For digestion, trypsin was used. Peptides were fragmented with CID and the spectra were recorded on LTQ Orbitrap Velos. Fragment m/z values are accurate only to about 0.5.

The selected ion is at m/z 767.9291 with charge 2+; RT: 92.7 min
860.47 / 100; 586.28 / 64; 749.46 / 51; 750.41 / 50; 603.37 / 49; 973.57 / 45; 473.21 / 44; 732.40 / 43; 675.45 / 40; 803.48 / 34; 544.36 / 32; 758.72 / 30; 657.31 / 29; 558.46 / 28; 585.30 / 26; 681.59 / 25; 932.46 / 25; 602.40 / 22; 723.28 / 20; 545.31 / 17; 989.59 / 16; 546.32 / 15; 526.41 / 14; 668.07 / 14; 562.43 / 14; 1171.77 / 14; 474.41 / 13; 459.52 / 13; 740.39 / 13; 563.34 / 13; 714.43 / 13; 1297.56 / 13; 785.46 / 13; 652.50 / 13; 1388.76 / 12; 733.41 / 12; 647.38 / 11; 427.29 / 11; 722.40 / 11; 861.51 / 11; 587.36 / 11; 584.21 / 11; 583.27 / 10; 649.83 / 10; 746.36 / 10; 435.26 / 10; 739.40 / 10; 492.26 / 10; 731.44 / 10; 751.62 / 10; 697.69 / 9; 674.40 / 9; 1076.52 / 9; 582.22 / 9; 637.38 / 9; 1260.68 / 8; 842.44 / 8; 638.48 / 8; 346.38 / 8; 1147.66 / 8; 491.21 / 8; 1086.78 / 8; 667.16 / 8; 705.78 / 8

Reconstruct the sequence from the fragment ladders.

The 2+ precursor ion, m/z 767.9291, has neutral mass 1533.844 Da.

y series, reading in from the C-terminus, initial value water plus a proton (19.018):
y? 546.32: +527.30 = a stretch that the mass alone does not identify
y? 603.37: +57.05 = G
y? 732.40: +129.03 = E
y? 803.48: +71.08 = A
y? 860.47: +56.99 = G
y? 973.57: +113.10 = L/I
y? 1086.78: +113.21 = L/I
From the final y ion to the whole peptide (MH+): 448.07 = a stretch that the mass alone does not identify

From the N-terminus, the b series, with one proton (1.007) as its origin:
b? 562.43: +561.42 = a stretch that the mass alone does not identify
b? 675.45: +113.02 = L/I
b? 932.46: +257.01 = tentatively A + W, or C(+57.02) + P, or E + K/Q, or R + T, order unknown
b? 989.59: +57.13 = G
b? 1076.52: +86.93 = S
b? 1260.68: +184.16 = tentatively A + L/I, or P + S, order unknown
b? 1388.76: +128.08 = K/Q
Final b -> MH+ less water: 128.08 = K/Q

Putting the steps together: {448.07}LLGAEGS{184.16}(K/Q)(K/Q). This is not a full sequence. Leu and Ile weigh the same, so both are written L.

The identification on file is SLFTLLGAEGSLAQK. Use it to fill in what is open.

- SLFT: calculated 448.232, observed 448.07
- LA: calculated 184.121, observed 184.16
The peptide's calculated mass is 1533.840 Da.

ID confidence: 0.99
Assignments: 546.32 (y5), 562.43 (b5), 603.37 (y6), 647.38 (a6), 668.07 (y13^2+), 675.45 (b6), 714.43 (b7-H2O or y7-H2O), 732.40 (y7), 733.41 (y7 13C), 785.46 (b8-H2O or y8-H2O), 803.48 (y8), 842.44 (y9-H2O), 860.47 (y9), 861.51 (y9 13C), 932.46 (b9), 973.57 (y10), 989.59 (b10), 1076.52 (b11), 1086.78 (y11), 1260.68 (b13), 1388.76 (b14)